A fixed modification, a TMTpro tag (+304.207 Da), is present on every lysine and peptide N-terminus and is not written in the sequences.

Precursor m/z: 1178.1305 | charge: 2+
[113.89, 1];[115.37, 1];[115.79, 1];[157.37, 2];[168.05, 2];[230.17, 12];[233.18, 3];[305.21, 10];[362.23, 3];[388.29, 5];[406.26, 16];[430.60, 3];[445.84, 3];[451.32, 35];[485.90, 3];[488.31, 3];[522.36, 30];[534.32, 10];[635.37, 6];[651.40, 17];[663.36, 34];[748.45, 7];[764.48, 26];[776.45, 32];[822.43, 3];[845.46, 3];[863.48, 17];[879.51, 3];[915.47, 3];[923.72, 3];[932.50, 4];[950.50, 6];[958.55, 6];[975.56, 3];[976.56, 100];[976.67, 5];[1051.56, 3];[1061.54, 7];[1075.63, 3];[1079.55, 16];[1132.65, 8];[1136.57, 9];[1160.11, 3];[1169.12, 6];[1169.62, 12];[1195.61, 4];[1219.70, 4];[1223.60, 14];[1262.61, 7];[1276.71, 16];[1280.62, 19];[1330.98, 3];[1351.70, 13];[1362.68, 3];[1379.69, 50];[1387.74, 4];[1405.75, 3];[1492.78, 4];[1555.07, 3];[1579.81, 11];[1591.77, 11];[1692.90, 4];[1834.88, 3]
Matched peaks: 451.32 -> y1 | 522.36 -> y2 | 651.40 -> y3 | 764.48 -> y4 | 879.51 -> y5 | 976.56 -> y6 | 1075.63 -> y7 | 1132.65 -> y8 | 1276.71 -> y10 | 1405.75 -> y11 | 1492.78 -> y12 | 1579.81 -> y13 | 1692.90 -> y14 | 406.26 -> b1 | 534.32 -> b2 | 663.36 -> b3 | 776.45 -> b4 | 863.48 -> b5 | 950.50 -> b6 | 1079.55 -> b7 | 1136.57 -> b8 | 1223.60 -> b9 | 1280.62 -> b10 | 1379.69 -> b11 | 1591.77 -> b13 | 958.55 -> y6-H2O | 1387.74 -> y11-H2O | 845.46 -> b5-H2O | 932.50 -> b6-H2O | 1061.54 -> b7-H2O | 1262.61 -> b10-H2O | 635.37 -> a3 | 748.45 -> a4 | 1051.56 -> a7 | 1195.61 -> a9 | 1351.70 -> a11 | 1169.12 -> p-H2O++ | 1169.62 -> p-NH3++ | 305.21 -> cleaved tag
Ranked matches:
  TQEISSEGSGVPDLEAK (prob. 99%)
Elemental formula: C88[13C]14H169N21[15N]4O37
Monoisotopic mass: 2354.2462 Da
Error: +0.1 ppm
Explained intensity: 88%
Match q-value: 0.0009
Protein match: EH domain-binding protein 1-like protein 1 (Ehbp1l1, Q99MS7)
Neutral mass: 2354.246 Da

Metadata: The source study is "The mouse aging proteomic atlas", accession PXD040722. The sample originates from Mus musculus. Sample conditions: strain: C57BL/6J; genotype: wild type; mixed in run: ages 6, 15, 24 and 30 months. Proteins were proteolysed with trypsin. Analysis was carried out on Orbitrap Fusion Lumos.